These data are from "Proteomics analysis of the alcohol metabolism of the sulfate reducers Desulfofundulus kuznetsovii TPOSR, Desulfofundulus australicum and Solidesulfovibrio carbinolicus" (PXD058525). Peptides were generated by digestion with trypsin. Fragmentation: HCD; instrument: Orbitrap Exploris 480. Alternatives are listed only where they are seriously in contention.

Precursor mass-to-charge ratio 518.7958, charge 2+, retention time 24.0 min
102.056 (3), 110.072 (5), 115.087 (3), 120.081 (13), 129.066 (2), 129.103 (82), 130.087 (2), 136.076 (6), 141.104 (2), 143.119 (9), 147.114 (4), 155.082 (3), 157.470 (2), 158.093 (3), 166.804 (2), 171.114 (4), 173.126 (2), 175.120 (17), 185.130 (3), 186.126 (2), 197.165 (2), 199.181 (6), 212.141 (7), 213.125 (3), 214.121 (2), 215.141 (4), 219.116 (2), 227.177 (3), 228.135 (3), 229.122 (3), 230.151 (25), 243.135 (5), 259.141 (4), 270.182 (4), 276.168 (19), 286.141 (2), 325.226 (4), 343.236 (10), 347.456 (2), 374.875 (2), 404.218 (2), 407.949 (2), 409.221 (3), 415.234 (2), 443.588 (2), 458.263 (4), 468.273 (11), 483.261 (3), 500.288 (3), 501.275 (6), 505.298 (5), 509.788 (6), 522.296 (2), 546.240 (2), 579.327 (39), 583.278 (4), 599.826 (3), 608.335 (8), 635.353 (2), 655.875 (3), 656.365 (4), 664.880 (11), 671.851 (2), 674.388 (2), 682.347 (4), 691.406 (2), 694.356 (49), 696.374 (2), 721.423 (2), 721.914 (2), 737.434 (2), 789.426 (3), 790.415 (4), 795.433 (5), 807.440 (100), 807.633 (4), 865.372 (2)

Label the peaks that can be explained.
imm(F): 120.081
internal-GL-28: 143.119
y1-17: 158.093
internal-GL: 171.114
y1: 175.120
b2-18: 212.141
b2-17: 213.125
internal-LD: 229.122
b2: 230.151
internal-LDG: 286.141
b3-18: 325.226
b3: 343.236
y3: 409.221
b4: 458.263
y8^2: 468.273
precursor-18^2: 509.788
y5: 579.327
y6: 694.356
y7-18: 789.426
y7-17: 790.415
y7: 807.440

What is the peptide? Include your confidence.
  TKLDGLFSR	firm, 99%

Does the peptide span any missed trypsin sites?
No cut occurred after K2, so the count is 1.

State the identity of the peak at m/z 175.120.
Peak at m/z 175.120, assigned y1: the last residue (R), charge 1+.

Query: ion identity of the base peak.
The ion at m/z 807.440 is y7, corresponding to the last 7 residues (LDGLFSR), charge 1+.